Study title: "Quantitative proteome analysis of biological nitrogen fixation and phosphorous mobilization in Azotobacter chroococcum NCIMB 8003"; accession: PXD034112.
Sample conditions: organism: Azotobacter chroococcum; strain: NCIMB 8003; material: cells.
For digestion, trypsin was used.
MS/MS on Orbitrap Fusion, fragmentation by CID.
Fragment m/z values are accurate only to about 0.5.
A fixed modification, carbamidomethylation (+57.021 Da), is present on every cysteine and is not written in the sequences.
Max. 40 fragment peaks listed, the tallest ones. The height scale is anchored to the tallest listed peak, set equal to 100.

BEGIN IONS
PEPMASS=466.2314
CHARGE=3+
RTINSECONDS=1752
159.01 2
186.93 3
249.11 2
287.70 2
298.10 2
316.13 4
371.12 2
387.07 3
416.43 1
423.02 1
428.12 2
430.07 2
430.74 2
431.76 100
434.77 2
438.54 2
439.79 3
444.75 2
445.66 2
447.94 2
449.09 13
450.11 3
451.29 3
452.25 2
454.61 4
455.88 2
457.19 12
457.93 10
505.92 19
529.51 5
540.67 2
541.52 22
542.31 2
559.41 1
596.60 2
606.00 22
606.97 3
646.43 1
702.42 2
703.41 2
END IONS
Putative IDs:
- DAEAPGHGQYVPR	almost certain
Modified residues: none
Chemical formula: C60H89N19O20
Calculated monoisotopic mass: 1395.6531 Da
Precursor error: +13.8 ppm
Explained intensity: 69%
Bond coverage: 5 of 12
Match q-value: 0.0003
Order not fixed by the main ion series: D1-A2, G6-Q9, Y10-R13
Fragment annotation:
b2: 186.93
b3-H2O: 298.10
b3: 316.13
b4: 387.07
b9 2+: 431.76
y8 2+: 457.19
y9 2+: 505.92
y10 2+: 541.52
y11 2+: 606.00